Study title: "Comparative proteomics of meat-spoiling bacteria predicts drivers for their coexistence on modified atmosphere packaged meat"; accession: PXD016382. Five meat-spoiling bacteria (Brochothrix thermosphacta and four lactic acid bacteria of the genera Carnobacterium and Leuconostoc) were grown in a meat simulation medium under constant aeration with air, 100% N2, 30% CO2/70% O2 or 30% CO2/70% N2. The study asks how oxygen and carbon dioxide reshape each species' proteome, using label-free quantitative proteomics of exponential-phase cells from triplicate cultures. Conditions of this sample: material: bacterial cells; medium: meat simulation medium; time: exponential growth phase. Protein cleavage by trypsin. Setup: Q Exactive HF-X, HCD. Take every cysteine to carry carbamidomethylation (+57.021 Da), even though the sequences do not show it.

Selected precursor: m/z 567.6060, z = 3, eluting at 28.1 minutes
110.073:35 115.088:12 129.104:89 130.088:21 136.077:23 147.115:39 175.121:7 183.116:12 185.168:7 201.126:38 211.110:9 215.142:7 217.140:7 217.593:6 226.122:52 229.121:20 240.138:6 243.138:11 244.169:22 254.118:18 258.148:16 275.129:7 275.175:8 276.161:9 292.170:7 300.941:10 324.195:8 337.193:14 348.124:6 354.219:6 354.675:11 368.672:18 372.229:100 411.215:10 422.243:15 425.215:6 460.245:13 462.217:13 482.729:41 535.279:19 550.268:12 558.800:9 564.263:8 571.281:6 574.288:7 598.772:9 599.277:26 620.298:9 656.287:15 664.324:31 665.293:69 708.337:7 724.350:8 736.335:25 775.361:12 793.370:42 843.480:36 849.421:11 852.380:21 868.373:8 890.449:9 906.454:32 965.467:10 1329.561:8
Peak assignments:
- y1, 147.115
- y2, 275.175
- y3, 372.229
- y5, 574.288
- y7, 852.380
- y8, 965.467
- y10++, 620.298
- y12++, 724.350
- b3, 254.118
- b5, 462.217
- b6, 599.277
- b7, 736.335
- b7++, 368.672
- b8, 849.421
- b8++, 425.215
- b9++, 482.729
- b10++, 564.263
- b12++, 665.293
- y1-H2O, 129.104
- y1-NH3, 130.088
- y2-NH3, 258.148
- y3-H2O, 354.219
- b11-H2O++, 598.772
- b12-H2O++, 656.287
- a3, 226.122
- a6, 571.281
- a7, 708.337
- int. ID-CO, 201.126
- int. ID, 229.121
- int. HH, 275.129
- immonium H, 110.073
- immonium Y, 136.077
Best candidate: GN(-17.03)VAHHHIDYSDPQK [likely, 70%]
Precursor neutral mass: 1699.796 Da